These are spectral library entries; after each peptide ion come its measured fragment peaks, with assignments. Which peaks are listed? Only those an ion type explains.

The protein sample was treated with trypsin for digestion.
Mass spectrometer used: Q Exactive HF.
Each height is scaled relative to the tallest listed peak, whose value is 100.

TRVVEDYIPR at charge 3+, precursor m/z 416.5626
175.118	29	y1
241.128	4	b2-NH3
255.143	11	y2-NH3
258.155	8	b2
272.170	100	y2
357.223	16	b3
385.254	29	y3
428.298	7	a4
456.291	30	b4
548.317	23	y4
585.333	8	b5
663.343	16	y5
700.360	58	b6
863.423	21	b7
Match probability: 99%